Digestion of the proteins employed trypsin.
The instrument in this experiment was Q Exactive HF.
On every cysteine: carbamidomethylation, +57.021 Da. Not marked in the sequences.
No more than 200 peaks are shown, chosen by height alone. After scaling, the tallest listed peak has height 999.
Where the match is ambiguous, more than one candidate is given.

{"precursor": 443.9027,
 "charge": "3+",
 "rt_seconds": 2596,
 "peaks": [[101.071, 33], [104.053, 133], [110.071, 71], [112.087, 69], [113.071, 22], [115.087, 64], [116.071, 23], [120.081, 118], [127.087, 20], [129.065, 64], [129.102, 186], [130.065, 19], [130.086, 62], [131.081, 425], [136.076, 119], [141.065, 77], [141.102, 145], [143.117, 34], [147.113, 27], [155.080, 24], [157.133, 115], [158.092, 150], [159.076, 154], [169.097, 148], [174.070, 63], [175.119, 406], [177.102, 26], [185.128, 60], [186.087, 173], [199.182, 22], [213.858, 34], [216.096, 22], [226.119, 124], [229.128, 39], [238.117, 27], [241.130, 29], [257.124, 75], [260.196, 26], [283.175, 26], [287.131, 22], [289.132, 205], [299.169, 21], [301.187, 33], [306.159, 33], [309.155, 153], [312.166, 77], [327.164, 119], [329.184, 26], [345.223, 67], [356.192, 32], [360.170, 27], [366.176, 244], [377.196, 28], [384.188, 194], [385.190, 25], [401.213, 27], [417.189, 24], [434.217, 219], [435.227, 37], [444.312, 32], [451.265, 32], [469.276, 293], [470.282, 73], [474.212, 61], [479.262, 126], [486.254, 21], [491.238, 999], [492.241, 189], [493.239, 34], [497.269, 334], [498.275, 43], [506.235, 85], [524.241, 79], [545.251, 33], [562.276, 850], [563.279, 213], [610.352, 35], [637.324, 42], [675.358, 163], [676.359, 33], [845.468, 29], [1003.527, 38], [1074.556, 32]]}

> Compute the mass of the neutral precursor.
In daltons, 1328.686, from (m/z − 1.00728) × 3.

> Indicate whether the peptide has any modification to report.
None.

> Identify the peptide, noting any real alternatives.
SAPAGTGIIAGGAMR
Match confidence: 0.99

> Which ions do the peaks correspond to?
101.071 [internal AG-CO], 104.053 [Imm-M], 112.087 [Imm-R-NH3], 129.065 [internal AG], 131.081 [a2], 141.065 [b2-H2O], 141.102 [internal AP-CO], 157.133 [internal IA-CO], 158.092 [y1-NH3], 159.076 [b2], 169.097 [internal AP], 175.119 [y1], 185.128 [internal IA], 186.087 [internal AGG], 216.096 [internal GTG], 226.119 [internal PAG], 238.117 [b3-H2O], 257.124 [internal AGGA], 289.132 [y2-NH3], 299.169 [a4], 306.159 [y2], 309.155 [b4-H2O], 327.164 [b4], 329.184 [internal GTGI], 356.192 [a5], 360.170 [y3-NH3], 366.176 [b5-H2O], 377.196 [y3], 384.188 [b5], 385.190 [b5 isotope], 417.189 [y4-NH3], 434.217 [y4], 474.212 [y5-NH3], 491.238 [y5], 492.241 [y5 isotope], 497.269 [internal PAGTGI], 498.275 [internal PAGTGI isotope], 524.241 [b7-H2O], 545.251 [y6-NH3], 562.276 [y6], 563.279 [y6 isotope], 637.324 [b8-H2O], 675.358 [y7], 676.359 [y7 isotope], 845.468 [y9], 1003.527 [y11]

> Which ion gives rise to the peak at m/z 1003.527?
m/z 1003.527 is assigned as y11, that is, the last 11 residues (GTGIIAGGAMR), charge 1+.

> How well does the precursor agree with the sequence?
Theoretical m/z = 443.9030, thus error = -0.6 ppm.

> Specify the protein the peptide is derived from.
Small ribosomal subunit protein uS5 (rpsE, A0A1I7NCP8, Hyphomicrobium facile), residues 108 to 122.